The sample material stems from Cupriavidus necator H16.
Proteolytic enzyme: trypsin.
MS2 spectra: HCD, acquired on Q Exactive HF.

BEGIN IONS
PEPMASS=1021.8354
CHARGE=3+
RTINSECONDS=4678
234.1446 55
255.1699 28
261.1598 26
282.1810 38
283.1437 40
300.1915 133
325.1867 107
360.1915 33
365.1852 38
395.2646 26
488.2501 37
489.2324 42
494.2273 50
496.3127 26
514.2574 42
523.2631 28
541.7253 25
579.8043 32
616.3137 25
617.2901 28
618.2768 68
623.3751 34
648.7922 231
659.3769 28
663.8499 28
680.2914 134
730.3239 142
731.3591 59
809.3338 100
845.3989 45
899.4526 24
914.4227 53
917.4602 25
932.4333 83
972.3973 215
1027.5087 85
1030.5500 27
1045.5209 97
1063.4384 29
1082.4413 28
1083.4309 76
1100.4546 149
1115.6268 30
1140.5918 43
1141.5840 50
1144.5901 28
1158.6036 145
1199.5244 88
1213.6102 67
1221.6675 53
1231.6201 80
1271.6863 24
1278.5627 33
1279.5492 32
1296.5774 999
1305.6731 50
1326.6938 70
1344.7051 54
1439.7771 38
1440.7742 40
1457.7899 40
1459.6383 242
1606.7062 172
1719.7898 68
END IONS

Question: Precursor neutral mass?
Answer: It comes to 3062.484 Da, via (m/z − 1.00728) × 3.

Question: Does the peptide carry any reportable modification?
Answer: The answer is no.

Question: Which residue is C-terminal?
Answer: Residue: lysine (K).

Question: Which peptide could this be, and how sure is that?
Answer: SVLPVYEELNSLLFYPVQYEGEEMSK
Assignment confidence: 0.99

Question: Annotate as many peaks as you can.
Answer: 1296.5774 = y11; 1459.6383 = y12; 648.7922 = y11^2; 972.3973 = y8; 1606.7062 = y13; 1100.4546 = y9; 730.3239 = y12^2; 680.2914 = y6; 300.1915 = b3; 325.1867 = int. PVQ; 809.3338 = y7; 1199.5244 = y10; 1231.6201 = b11; 1083.4309 = y9-17; 1326.6938 = b12-18; 618.2768 = int. PVYEE; 1719.7898 = y14; 1213.6102 = b11-18; 731.3591 = int. PVYEEL; 234.1446 = y2; 1344.7051 = b12; 494.2273 = y4; 489.2324 = int. PVYE; 1457.7899 = b13; 1440.7742 = b13-17; 1439.7771 = b13-18; 282.1810 = b3-18; 365.1852 = y3; 488.2501 = int. YPVQ; 1278.5627 = y11-18; 360.1915 = int. PVY; 1279.5492 = y11-17; 659.3769 = b6; 1144.5901 = b10; 617.2901 = int. PVQYE; 1082.4413 = y9-18; 1030.5500 = b9; 261.1598 = int. LF; 496.3127 = b5; 541.7253 = y9-18^2; 917.4602 = b8; 899.4526 = b8-18

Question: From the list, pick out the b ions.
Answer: b3, b5, b6, b8, b9, b10, b11, b12 and b13.

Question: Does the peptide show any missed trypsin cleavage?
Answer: The peptide contains none.

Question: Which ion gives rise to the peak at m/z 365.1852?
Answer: It is y3 at m/z 365.1852: the last 3 residues (MSK), charge 1+.

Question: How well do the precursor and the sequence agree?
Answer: The calculated value is m/z 1021.8351, and the resulting error is +0.3 ppm.